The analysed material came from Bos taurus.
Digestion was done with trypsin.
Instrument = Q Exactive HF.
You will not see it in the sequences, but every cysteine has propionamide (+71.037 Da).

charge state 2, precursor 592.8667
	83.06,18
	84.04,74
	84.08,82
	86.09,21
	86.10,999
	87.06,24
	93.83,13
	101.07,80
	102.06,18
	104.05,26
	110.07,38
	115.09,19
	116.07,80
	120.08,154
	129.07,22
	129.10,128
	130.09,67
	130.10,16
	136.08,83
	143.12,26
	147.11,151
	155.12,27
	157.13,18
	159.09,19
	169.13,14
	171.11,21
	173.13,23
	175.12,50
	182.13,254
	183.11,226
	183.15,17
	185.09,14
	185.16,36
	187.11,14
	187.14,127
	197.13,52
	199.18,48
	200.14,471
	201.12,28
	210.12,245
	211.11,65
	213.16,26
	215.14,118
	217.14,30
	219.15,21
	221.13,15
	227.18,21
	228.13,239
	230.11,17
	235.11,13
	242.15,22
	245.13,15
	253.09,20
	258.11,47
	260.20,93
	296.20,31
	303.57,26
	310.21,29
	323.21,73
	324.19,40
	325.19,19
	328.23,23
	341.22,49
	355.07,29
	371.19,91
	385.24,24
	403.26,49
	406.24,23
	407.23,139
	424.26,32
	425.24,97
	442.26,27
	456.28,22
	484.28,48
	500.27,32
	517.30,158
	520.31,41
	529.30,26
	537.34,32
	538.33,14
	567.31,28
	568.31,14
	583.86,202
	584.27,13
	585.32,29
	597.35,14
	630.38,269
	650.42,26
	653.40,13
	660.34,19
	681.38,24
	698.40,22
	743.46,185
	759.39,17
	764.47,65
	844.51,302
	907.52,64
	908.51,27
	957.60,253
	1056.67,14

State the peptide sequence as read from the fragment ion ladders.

Precursor (2+) at m/z 592.8667: neutral mass 1183.719 Da.

With water plus a proton (19.018) as the starting point, the y ladder from the C-terminus reads:
y1 147.11: +128.09 = K
y2 260.20: +113.09 = L/I
y3 403.26: +143.06 = E(+14.02)
y4 517.30: +114.04 = N
y5 630.38: +113.08 = L/I
y6 743.46: +113.08 = L/I
y7 844.51: +101.05 = T
y8 957.60: +113.09 = L/I
y9 1056.67: +99.07 = V
MH+ - last y ion: 128.06 = Q

b ladder from the N-terminus, baseline proton = 1.007:
b2 228.13: +227.12 = perhaps A + R, or L/I + N, or Q + V (order unknown)
b3 341.22: +113.09 = L/I
b4 442.26: +101.04 = T

QVITLLNE[+14.0157]LK matches; calculated mass 1183.718 Da. Note that the steps do not separate L from I.

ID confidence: 0.90
Interpreted peaks:
84.04  imm(Q-17)
84.08  imm(K-17)
86.10  imm(L/I)
87.06  imm(N)
101.07  a1
129.10  y1-18
130.09  y1-17
147.11  y1
185.16  int VI-28
187.14  int IT-28
197.13  int IT-18
199.18  int LL-28
200.14  a2
210.12  b2-18
211.11  b2-17
213.16  int VI
215.14  int IT
227.18  int LL
228.13  b2
230.11  int NE[+14.0157]-28
258.11  int NE[+14.0157]
260.20  y2
310.21  int ITL-18
323.21  b3-18
324.19  b3-17
328.23  int ITL
341.22  b3
371.19  int LNE[+14.0157]
385.24  y3-18
403.26  y3
424.26  b4-18
425.24  b4-17
442.26  b4
484.28  int LLNE[+14.0157]
500.27  y4-17
517.30  y4
537.34  b5-18
583.86  p-18(2+)
630.38  y5
650.42  b6-18
743.46  y6
764.47  b7-18
844.51  y7
907.52  b8-18
908.51  b8-17
957.60  y8
1056.67  y9